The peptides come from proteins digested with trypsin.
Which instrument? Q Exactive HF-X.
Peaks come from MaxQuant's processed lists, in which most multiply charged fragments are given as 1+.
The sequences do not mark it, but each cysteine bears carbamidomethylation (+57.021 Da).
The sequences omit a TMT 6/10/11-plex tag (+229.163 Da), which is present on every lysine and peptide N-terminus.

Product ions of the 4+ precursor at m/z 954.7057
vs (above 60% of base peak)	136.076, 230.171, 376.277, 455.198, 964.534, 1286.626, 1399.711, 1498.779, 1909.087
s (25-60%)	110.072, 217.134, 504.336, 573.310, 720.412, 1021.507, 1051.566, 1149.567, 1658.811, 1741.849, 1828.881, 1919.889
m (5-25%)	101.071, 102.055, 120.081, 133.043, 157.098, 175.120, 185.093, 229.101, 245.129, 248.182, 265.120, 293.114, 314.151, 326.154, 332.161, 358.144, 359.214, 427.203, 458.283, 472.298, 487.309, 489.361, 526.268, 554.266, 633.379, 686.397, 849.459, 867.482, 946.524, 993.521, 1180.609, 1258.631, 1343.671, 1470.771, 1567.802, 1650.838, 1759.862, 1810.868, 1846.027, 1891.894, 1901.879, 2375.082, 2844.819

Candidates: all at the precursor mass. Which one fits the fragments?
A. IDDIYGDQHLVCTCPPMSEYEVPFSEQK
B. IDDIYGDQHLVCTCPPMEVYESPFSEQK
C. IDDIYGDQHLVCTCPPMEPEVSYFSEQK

B.

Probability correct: 99%
Identified fragments:
m/z 964.534: y_6
m/z 1286.626: b_9
m/z 1498.779: b_11
m/z 230.171: tag ion
m/z 455.198: int PPME
m/z 376.277: y_1
m/z 1399.711: b_10
m/z 136.076: imm(Y)
m/z 720.412: y_4
m/z 110.072: imm(H)
m/z 504.336: y_2
m/z 1919.889: b_14
m/z 1149.567: b_8
m/z 1051.566: y_7
m/z 1021.507: b_7
m/z 217.134: int PF-CO
m/z 573.310: b_3
m/z 1658.811: b_12
m/z 1741.849: b_13-H2O
m/z 633.379: y_3
m/z 867.482: y_5
m/z 120.081: imm(F)
m/z 1258.631: a_9
m/z 1891.894: a_14
m/z 554.266: int PPMEV
m/z 1901.879: b_14-H2O
m/z 358.144: int PME
m/z 133.043: imm(C(cam))
m/z 686.397: b_4
m/z 849.459: b_5
m/z 326.154: int PPM
m/z 245.129: int PF
m/z 293.114: int YE
m/z 1759.862: b_13
m/z 1180.609: y_8
m/z 1343.671: y_9
m/z 458.283: b_2
m/z 332.161: int SPF
m/z 265.120: int YE-CO
m/z 487.309: y_2-NH3
m/z 157.098: int SP-CO
m/z 314.151: int SPF-H2O
m/z 946.524: y_6-H2O
m/z 185.093: int SP
m/z 102.055: imm(E)
m/z 229.101: int PM
m/z 101.071: imm(Q)